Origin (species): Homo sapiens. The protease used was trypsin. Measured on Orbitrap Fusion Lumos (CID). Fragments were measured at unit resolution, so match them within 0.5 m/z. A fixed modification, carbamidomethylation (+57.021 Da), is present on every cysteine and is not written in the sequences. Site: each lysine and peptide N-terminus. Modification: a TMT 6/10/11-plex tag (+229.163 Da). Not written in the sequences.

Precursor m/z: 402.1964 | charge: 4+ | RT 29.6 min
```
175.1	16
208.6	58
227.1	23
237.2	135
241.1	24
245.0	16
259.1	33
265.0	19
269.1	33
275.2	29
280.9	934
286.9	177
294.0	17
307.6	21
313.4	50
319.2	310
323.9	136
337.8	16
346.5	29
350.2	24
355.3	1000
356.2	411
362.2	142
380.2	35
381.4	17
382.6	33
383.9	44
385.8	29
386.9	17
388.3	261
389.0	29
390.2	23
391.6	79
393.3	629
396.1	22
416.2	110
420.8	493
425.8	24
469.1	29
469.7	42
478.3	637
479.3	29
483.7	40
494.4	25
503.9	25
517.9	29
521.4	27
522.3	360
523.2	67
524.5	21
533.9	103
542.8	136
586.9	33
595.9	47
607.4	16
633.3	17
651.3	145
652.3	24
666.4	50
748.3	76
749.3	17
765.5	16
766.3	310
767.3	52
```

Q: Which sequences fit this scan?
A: YEEDMHRPGSR
Conf.: 99%

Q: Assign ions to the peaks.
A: 237.2 = y(6)+++; 280.9 = y(7)+++; 286.9 = y(5)++; 319.2 = y(3); 355.3 = y(6)++; 362.2 = y(9)+++; 393.3 = b(1); 416.2 = y(4); 420.8 = y(7)++; 478.3 = y(8)++; 494.4 = a(2); 517.9 = b(6)++; 522.3 = b(2); 523.2 = b(2) isotope; 533.9 = y(9)-H2O++; 542.8 = y(9)++; 595.9 = b(7)++; 651.3 = b(3); 652.3 = b(3) isotope; 748.3 = b(4)-H2O; 749.3 = b(4)-H2O isotope; 766.3 = b(4); 767.3 = b(4) isotope